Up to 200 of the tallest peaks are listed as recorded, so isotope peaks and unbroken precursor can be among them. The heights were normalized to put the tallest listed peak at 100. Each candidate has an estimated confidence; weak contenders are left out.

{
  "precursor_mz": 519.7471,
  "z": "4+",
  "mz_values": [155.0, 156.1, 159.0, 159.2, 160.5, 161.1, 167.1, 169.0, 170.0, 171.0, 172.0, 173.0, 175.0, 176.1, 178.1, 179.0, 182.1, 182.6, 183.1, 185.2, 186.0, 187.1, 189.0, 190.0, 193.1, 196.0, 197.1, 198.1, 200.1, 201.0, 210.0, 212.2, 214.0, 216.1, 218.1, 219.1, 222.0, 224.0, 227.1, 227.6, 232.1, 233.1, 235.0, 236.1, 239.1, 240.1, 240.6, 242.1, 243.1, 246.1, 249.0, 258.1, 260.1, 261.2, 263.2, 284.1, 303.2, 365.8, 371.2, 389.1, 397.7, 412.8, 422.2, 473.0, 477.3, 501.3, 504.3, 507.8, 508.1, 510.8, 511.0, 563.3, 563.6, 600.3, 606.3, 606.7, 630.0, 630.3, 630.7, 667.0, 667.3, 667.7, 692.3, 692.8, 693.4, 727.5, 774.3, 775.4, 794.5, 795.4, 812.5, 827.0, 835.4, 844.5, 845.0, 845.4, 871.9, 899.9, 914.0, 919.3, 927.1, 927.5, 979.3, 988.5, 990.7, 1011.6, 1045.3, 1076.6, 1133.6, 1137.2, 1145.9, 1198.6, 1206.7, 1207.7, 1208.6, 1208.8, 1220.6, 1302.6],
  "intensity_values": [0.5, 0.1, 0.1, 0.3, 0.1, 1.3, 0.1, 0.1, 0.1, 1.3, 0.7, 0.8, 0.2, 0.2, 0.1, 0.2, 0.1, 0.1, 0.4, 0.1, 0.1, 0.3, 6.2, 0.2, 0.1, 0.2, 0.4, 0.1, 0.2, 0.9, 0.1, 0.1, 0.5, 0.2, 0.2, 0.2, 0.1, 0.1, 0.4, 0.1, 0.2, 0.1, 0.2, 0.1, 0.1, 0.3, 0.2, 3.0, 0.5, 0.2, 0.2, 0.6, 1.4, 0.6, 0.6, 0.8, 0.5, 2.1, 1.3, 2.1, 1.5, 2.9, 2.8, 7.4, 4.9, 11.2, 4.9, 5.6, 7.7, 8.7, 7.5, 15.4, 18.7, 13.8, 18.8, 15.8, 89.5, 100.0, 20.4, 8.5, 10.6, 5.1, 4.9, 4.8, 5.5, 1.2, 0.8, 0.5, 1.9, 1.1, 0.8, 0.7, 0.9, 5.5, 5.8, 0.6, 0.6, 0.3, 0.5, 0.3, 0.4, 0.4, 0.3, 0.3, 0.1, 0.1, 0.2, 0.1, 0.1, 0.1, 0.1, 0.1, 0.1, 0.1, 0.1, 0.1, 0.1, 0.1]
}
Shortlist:
1) STAEGETGHAFGHLEYLEK (90%)
Modified residues: none
Elemental formula: C91H134N24O32
Monoisotopic mass: 2074.9596 Da
Precursor error: -0.1 ppm
Intensity explained: 37%
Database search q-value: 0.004
Protein's organism: Acidithiobacillus caldus
Precursor neutral mass: 2074.959 Da
Stretches of unproven order: S1-T2, E4-E6, T7-K19
Matched peaks:
* 630.3 = y17^3
* 606.3 = y16^3
* 563.3 = b16^3 or y15^3
* 600.3 = y16-18^3
* 501.3 = y13^3
* 189.0 = b2
* 242.1 = b3-18

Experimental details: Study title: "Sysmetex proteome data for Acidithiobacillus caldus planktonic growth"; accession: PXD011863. This one is from Acidithiobacillus caldus. Sample conditions: material: planktonic cells. The peptides come from proteins digested with trypsin. The instrument was LTQ Orbitrap Elite. Fragments were measured at unit resolution, so match them within 0.5 m/z.